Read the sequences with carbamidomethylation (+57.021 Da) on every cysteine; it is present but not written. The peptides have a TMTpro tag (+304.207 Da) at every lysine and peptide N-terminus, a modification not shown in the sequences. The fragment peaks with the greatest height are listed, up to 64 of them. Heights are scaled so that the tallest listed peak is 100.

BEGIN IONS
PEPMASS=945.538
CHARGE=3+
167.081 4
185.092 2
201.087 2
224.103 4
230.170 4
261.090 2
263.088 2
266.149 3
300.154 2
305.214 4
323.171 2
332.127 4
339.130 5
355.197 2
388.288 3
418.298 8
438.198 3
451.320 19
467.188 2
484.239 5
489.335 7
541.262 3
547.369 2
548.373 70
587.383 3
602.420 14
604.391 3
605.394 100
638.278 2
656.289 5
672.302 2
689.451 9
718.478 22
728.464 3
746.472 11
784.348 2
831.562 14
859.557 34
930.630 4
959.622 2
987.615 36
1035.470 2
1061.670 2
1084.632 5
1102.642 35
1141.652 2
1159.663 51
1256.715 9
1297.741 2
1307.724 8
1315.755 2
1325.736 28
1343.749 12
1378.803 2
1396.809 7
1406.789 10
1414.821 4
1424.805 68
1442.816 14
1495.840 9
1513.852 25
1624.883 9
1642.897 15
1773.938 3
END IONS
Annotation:
mz,ion
167.081,internal PS-H2O
185.092,internal PS
201.087,internal AE
261.090,internal EM
263.088,internal MM
300.154,internal VAE
305.214,cleaved tag
332.127,internal AEM
355.197,internal PSVA
418.298,b_1
451.320,y_1
484.239,internal PSVAE
489.335,b_2
548.373,y_2
587.383,y_3-H2O
602.420,b_3
605.394,y_3
689.451,b_4
718.478,y_4
728.464,b_5-H2O
746.472,b_5
831.562,y_5
859.557,b_6
930.630,y_6
959.622,a_7
987.615,b_7
1061.670,y_7
1084.632,b_8-H2O
1102.642,b_8
1141.652,b_9-H2O
1159.663,b_9
1256.715,b_10
1315.755,a_11
1325.736,b_11-H2O
1343.749,b_11
1414.821,a_12
1424.805,b_12-H2O
1442.816,b_12
1495.840,b_13-H2O
1513.852,b_13
1624.883,b_14-H2O
1642.897,b_14
1773.938,b_15
Candidate peptides:
  LALSGLQDGPSVAEMMVLLGPK (99%)
Modified residues: only the fixed ones
Chemical formula: C114[13C]14H218N26[15N]4O36S2
Theoretical neutral mass: 2833.5943 Da
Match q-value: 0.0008
Source protein: Nondiscriminating glutamyl-tRNA synthetase EARS2, mitochondrial (EARS2, A0A9F5N0L1)
Position in protein: 444-465
Observed mass: 2833.592 Da
Order taken from the database: none

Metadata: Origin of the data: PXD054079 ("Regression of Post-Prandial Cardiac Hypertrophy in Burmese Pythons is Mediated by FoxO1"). Organism: Python bivittatus. Protein cleavage by trypsin. MS instrument: Q Exactive HF-X. The peak lists were processed by MaxQuant, which moves fragments of known charge to their 1+ m/z.